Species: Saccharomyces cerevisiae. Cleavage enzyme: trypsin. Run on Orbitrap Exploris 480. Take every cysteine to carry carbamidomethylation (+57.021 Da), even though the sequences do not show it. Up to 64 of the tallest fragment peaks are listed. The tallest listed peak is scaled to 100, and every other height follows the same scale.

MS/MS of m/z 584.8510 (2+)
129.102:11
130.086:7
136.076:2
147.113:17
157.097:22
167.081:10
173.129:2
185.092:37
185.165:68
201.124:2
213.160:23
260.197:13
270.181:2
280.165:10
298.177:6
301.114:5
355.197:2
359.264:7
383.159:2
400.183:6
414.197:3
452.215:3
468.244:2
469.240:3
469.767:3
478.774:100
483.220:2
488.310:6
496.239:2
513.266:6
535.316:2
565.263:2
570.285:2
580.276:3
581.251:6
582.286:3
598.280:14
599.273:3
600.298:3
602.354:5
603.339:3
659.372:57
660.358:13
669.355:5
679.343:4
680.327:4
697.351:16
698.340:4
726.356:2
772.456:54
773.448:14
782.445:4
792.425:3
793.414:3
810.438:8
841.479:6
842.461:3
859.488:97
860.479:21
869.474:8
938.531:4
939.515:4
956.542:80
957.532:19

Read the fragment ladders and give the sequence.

The neutral mass calculated from the precursor m/z 584.8510 and charge 2+ is 1167.687 Da.

In the y series, reading runs from the C-terminus and begins at water plus a proton (19.018):
y1 147.113: +128.095 = K
y2 260.197: +113.084 = L/I
y3 359.264: +99.067 = V
y4 488.310: +129.046 = E
y5 602.354: +114.044 = N
y6 659.372: +57.018 = G
y7 772.456: +113.084 = L/I
y8 859.488: +87.032 = S
y9 956.542: +97.054 = P
Whole peptide (MH+) minus the last y ion: 212.15 = perhaps L/I + V (order unknown)

b ladder, starting at 1.007 for a proton, read from the N-terminus:
b2 213.160: +212.153 = perhaps L/I + V (order unknown)
b ion 810.438: +597.278 = an unresolved gap
From the last b ion to the whole peptide (MH+, less water): 340.25 = an unresolved gap

That gives [gap 212.153]PSLGNEVLK; these steps do not settle the rest. L stands for leucine or isoleucine, which have the same mass.

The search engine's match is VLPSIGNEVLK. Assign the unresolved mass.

- VL: calculated 212.152, observed 212.153
Calculated mass 1167.686 Da; observed 1167.687 Da.

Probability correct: 99%
Annotated peaks: y1 at 147.113; y2 at 260.197; y3 at 359.264; y4 at 488.310; y5 at 602.354; y6 at 659.372; y7 at 772.456; y8 at 859.488; y9 at 956.542; y9(2+) at 478.774; y10(2+) at 535.316; b2 at 213.160; b8 at 810.438; y1-H2O at 129.102; y1-NH3 at 130.086; y8-H2O at 841.479; y8-NH3 at 842.461; y9-H2O at 938.531; y9-NH3 at 939.515; y9-H2O(2+) at 469.767; b8-H2O at 792.425; b8-NH3 at 793.414; a2 at 185.165; a8 at 782.445; internal PS-CO at 157.097; internal PS-H2O at 167.081; internal SI-CO at 173.129; internal PS at 185.092; internal SI at 201.124; internal LPS-H2O at 280.165; internal LPS at 298.177; internal GNE at 301.114; internal PSIG at 355.197; internal GNEV at 400.183; internal IGNE at 414.197; internal PSIGN at 469.240; internal PSIGNE at 598.280